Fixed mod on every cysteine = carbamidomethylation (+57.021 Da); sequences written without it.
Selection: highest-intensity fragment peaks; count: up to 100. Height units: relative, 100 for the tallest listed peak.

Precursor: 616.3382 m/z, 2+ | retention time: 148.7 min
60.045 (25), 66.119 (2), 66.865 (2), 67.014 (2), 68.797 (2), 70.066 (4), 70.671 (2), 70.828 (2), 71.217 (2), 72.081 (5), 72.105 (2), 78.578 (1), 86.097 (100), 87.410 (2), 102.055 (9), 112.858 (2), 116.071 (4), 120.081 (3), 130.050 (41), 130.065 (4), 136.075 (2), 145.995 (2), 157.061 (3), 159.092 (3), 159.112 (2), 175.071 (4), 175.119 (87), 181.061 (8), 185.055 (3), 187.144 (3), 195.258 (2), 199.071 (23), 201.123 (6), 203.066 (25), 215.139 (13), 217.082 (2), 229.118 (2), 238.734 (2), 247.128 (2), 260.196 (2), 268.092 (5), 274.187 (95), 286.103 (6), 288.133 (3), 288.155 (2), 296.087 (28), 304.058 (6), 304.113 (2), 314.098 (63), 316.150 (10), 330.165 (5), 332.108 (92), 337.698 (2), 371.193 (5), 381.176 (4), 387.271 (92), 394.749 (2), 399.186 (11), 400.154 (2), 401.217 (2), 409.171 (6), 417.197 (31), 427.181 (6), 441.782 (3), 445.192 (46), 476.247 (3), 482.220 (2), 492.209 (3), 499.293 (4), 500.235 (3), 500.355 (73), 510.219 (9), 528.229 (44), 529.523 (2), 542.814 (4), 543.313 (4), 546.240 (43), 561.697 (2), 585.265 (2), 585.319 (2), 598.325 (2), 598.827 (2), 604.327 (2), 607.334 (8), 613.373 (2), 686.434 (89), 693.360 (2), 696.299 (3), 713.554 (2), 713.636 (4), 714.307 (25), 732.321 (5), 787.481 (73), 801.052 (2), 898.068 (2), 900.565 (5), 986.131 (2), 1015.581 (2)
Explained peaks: 60.045 [S immonium], 72.081 [V immonium], 86.097 [L/I immonium], 102.055 [a1], 130.050 [b1], 159.092 [W immonium], 175.071 [int. SD-CO], 175.119 [y1], 185.055 [int. SD-H2O], 187.144 [int. LT-CO], 199.071 [b2-H2O], 201.123 [int. DL-CO], 203.066 [int. SD], 215.139 [int. LT], 217.082 [b2], 229.118 [int. DL], 274.187 [y2], 288.133 [int. TW], 304.113 [a3], 314.098 [b3-H2O], 316.150 [int. SDL], 330.165 [int. DLT], 332.108 [b3], 387.271 [y3], 401.217 [int. LTW], 417.197 [a4], 427.181 [b4-H2O], 441.782 [y7-H2O++], 445.192 [b4], 499.293 [y8-H2O++], 500.355 [y4], 528.229 [b5-H2O], 542.814 [y9-H2O++], 543.313 [y9-H2O++ 13C], 546.240 [b5], 607.334 [precursor-H2O++], 686.434 [y5], 714.307 [b6-H2O], 732.321 [b6], 787.481 [y6], 900.565 [y7]
Putative IDs: {"[+42.0106]-SSDLTWLLVR": "confident, 99%"}
Mods: acetylation on the N-terminus; Error: +0.8 ppm; Cleavages seen: 9 of 9; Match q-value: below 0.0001; Source protein: Large subunit ribosomal protein L28e (CNAG_04068, J9VHC1); Position in protein: 2-11; Observed mass: 1230.662 Da; Residues the ladder does not order: none

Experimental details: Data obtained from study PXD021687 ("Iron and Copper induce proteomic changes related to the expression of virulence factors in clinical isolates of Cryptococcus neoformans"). Organism: Cryptococcus neoformans VNI. Experimental condition: strain: clinical isolate 2807 (VNI); material: cytoplasmic protein extract of yeast cells; medium: minimal medium. Enzymatic digestion was performed using trypsin. Spectrometer: Q Exactive HF.